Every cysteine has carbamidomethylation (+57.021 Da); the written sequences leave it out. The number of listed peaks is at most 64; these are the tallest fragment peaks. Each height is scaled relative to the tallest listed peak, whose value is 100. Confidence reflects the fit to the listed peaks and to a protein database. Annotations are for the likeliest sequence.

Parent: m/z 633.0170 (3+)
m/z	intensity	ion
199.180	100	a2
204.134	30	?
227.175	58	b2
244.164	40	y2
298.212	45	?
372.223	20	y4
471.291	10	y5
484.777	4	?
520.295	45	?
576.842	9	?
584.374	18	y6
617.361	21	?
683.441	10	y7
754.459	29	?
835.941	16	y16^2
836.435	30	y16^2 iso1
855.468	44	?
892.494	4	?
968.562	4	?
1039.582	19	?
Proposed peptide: ILDSKDQNTQAVLVGAPK (prob. 0.90)
Mods: none | Molecular formula: C82H141N23O28 | Calculated monoisotopic mass: 1896.0316 Da | Error: -1.3 ppm | Backbone bonds with an ion: 6 of 17 | Source protein: Histidine--tRNA ligase (hisS, Q88PJ6) | Location: 208-225 | Organism: Pseudomonas putida

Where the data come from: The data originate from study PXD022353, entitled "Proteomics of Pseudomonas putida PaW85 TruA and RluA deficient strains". Origin (species): Pseudomonas putida KT2440. Conditions of this sample: strain: PaW85 (KT2440 isogenic); material: whole cells; genotype: truA deletion; medium: M9 glucose + casamino acids; time: mid-log phase. The protease here was trypsin. The instrument was LTQ Orbitrap XL.